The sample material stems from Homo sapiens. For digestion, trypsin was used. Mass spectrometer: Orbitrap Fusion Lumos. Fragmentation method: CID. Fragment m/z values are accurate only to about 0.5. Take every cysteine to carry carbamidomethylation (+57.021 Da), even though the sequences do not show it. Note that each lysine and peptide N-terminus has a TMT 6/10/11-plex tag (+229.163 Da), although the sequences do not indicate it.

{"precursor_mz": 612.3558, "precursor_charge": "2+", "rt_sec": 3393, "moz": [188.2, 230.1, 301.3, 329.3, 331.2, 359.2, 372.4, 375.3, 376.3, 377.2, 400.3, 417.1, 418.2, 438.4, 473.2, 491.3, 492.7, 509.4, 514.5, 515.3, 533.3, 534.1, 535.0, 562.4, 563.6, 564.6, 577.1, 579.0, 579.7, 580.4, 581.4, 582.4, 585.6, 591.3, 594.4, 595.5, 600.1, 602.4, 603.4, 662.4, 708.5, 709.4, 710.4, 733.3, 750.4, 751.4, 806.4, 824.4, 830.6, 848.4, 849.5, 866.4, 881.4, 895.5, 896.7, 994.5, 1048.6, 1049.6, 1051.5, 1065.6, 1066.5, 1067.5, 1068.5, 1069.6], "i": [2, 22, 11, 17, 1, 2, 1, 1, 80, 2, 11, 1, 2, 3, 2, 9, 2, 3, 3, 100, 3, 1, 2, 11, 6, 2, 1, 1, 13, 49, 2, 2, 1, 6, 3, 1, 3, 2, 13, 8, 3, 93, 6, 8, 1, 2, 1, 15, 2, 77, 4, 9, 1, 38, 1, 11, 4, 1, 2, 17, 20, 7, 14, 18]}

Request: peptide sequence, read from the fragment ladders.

Precursor (2+) at m/z 612.3558: neutral mass 1222.697 Da.

y series read C-terminus first; origin at water plus a proton (19.018):
y1 376.3: +357.3 = K(+229.16)
y2 491.3: +115.0 = D
y3 562.4: +71.1 = A
y4 709.4: +147.0 = F
y5 824.4: +115.0 = D
y6 895.5: +71.1 = A
Interval from the last y ion to the full peptide (MH+): 328.2 = V with the terminal +229.16

Series: b; read from: N-terminus; start: a proton (1.007):
b1 329.3: +328.3 = V with the terminal +229.16
b2 400.3: +71.0 = A
b3 515.3: +115.0 = D
b4 662.4: +147.1 = F
b5 733.3: +70.9 = A
b6 848.4: +115.1 = D
Subtract the last b ion from the whole peptide (MH+, less water): 357.3 = K(+229.16)

Calculated mass 1222.696 Da; matched peptide VADFADK.

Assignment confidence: 0.99
Fragment matches:
- 376.3: y1 +K
- 491.3: y2 +D
- 562.4: y3 +A
- 709.4: y4 +F
- 824.4: y5 +D
- 895.5: y6 +A
- 329.3: b1 +V
- 400.3: b2 +A
- 515.3: b3 +D
- 662.4: b4 +F
- 733.3: b5 +A
- 848.4: b6 +D
- 301.3: a1
- 603.4: precursor-H2O++
- 377.2: y1 isotope
- 710.4: y4 isotope
- 849.5: b6 isotope